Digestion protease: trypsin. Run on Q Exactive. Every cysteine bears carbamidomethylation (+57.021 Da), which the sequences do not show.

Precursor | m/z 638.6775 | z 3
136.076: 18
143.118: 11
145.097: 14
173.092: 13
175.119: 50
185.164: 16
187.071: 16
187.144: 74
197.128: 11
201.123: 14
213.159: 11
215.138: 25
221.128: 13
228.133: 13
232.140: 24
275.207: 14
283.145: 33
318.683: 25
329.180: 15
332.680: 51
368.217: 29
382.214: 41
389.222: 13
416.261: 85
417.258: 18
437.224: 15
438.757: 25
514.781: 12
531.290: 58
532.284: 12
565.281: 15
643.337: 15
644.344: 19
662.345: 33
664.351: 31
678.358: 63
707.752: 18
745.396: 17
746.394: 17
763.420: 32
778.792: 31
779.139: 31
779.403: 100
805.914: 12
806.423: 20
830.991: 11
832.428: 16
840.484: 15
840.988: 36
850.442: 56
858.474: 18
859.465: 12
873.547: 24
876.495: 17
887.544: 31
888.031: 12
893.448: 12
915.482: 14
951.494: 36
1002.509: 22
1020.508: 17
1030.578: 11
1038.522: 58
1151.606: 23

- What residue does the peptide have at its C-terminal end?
  Residue: arginine (R).

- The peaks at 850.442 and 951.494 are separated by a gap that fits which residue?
  The match is threonine (T): gap 101.052, residue mass 101.048.

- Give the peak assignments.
  * 175.119 = y1
* 416.261 = y4
* 531.290 = y5
* 678.358 = y6
* 779.403 = y7
* 850.442 = y8
* 951.494 = y9
* 1038.522 = y10
* 1151.606 = y11
* 437.224 = b4
* 565.281 = b5
* 283.145 = b5(2+)
* 664.351 = b6
* 332.680 = b6(2+)
* 763.420 = b7
* 382.214 = b7(2+)
* 438.757 = b8(2+)
* 832.428 = y8-18
* 1020.508 = y10-18
* 746.394 = b7-17
* 145.097 = internal-TA-28
* 173.092 = internal-TA
* 185.164 = internal-VL-28
* 201.123 = internal-LS
* 213.159 = internal-VL
* 228.133 = internal-QV

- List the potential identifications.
  NKGHQVVLSTATFDGALR (0.99)